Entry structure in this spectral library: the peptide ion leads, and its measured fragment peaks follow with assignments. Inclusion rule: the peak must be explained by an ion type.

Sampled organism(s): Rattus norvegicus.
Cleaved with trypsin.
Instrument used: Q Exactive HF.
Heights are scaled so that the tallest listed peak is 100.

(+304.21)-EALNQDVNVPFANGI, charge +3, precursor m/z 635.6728
120.08 50 F immonium
172.07 8 internal NG
186.12 8 internal VN-CO
189.12 16 y2
214.12 11 internal VN
217.13 35 internal PF-CO
243.11 14 internal NQ
244.09 13 internal QD
245.13 33 internal PF
286.14 7 y3-NH3
305.21 20 tag ion
311.17 17 internal NVP
316.17 22 internal PFA
358.14 11 internal NQD
430.21 11 internal PFAN
434.26 33 b1
487.23 10 internal PFANG
487.28 11 b2-H2O
505.29 95 b2
600.37 9 b3-H2O
601.30 20 y6-NH3
618.33 19 y6
618.38 100 b3
732.42 61 b4
860.48 24 b5
958.48 35 b6-NH3
975.51 67 b6
1074.58 16 b7
1171.59 12 b8-NH3
1188.62 22 b8
1270.66 14 b9-NH3
1287.69 28 b9
Certainty: firm

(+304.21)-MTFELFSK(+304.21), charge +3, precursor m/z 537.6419
120.08 100 F immonium
305.21 7 tag ion
408.26 2 a1
436.25 16 b1
451.32 33 y1
509.30 2 a2
519.29 10 b2-H2O
520.34 3 y2-H2O
656.38 2 a3
667.41 2 y3-H2O
684.37 7 b3
685.42 9 y3
785.42 2 a4
798.50 1 y4
813.41 11 b4
926.50 1 b5
Certainty: firm

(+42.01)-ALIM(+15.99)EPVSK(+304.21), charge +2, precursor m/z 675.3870
169.13 8 internal PV-CO
197.13 5 internal PV
199.14 2 a2
199.18 3 internal LI-CO
227.14 28 b2
227.18 3 internal LI
249.09 6 internal M(+15.99)E-CO
259.07 6 internal M(+15.99)E-H2O
261.13 9 internal IM(+15.99)
277.09 18 internal M(+15.99)E
305.21 7 tag ion
312.23 6 a3
326.17 2 internal EPV
340.22 29 b3
374.21 10 internal LIM(+15.99)
390.17 7 internal IM(+15.99)E
451.32 28 y1
487.26 5 b4
538.35 45 y2
562.32 5 y7(2+)
637.42 11 y3
643.39 2 precursor-CH4SO(2+)
716.46 2 y4-H2O
734.47 100 y4
845.50 11 y5-H2O
863.52 15 y5
946.55 11 y6-CH4SO
1010.55 6 y6
Certainty: firm

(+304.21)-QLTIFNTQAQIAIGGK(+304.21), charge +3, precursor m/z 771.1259
120.08 23 F immonium
157.13 4 internal IA-CO
185.13 3 internal IA
198.09 5 internal NT-H2O
200.10 10 internal QA
214.15 4 internal QI-CO
216.10 7 internal NT
230.11 8 internal TQ
242.15 6 internal QI
262.12 8 internal FN
301.15 4 internal TQA
305.21 4 tag ion
313.19 7 internal AQI
328.16 5 internal QAQ
345.16 6 internal FNT-H2O
363.17 5 internal FNT
415.19 3 internal NTQA
433.27 10 b1
451.32 15 y1
508.34 33 y2
546.36 14 b2
565.36 100 y3
629.39 16 b3-H2O
647.40 39 b3
678.45 49 y4
732.49 5 a4
742.48 25 b4-H2O
749.48 59 y5
760.49 92 b4
862.57 15 y6
879.56 4 a5
907.56 65 b5
990.63 4 y7
993.60 3 a6
1021.60 42 b6
1061.67 3 y8
1104.64 33 b7-H2O
1122.65 58 b7
1233.68 13 b8-NH3
1250.71 16 b8
1304.72 13 b9-NH3
1321.74 61 b9
1432.78 5 b10-NH3
1449.80 5 b10
1562.89 9 b11
Certainty: firm